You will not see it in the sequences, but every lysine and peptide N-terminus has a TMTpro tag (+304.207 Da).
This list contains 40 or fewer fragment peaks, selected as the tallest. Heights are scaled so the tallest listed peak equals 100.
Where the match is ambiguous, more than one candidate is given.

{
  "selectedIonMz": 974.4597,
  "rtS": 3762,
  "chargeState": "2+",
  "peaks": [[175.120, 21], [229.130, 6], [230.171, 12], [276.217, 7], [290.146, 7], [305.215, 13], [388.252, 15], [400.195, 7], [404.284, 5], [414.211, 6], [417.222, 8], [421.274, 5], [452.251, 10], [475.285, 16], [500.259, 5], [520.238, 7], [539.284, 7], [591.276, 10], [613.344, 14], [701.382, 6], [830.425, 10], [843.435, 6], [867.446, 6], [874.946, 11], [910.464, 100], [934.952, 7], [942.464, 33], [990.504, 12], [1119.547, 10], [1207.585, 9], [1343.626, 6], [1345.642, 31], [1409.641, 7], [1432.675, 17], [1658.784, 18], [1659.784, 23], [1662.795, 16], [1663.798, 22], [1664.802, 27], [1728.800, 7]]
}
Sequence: M(+15.99)SPEEFTEIM(+15.99)NQR
Probability: 90%
Could also be: nothing close
PTMs: oxidation on M1 and oxidation on M10; Chemical formula: C75[13C]7H131N19[15N]2O29S2; Precursor mass error: +0.5 ppm; Explained intensity: 43%; Protein's organism: Mus musculus; Neutral mass: 1946.905 Da
Peak labels: {"y1": 175.12, "cleaved tag": 305.22, "y3-NH3": 400.20, "y3": 417.22, "b1": 452.25, "b2-CH4SO": 475.29, "y4-CH4SO": 500.26, "b2": 539.28, "y5-CH4SO": 613.34, "b4-CH4SO": 701.38, "b5-CH4SO": 830.43, "y7-CH4SO": 843.44, "precursor-CH4SO++": 942.46, "y8-CH4SO": 990.50, "y9-CH4SO": 1119.55, "b8-CH4SO": 1207.59, "y11-CH4SO": 1345.64, "y11": 1409.64, "y12-CH4SO": 1432.68}

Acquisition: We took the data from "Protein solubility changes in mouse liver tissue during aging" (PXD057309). The biological material was derived from Mus musculus. The protease here was trypsin. Spectra from Orbitrap Exploris 480, fragmentation method HCD.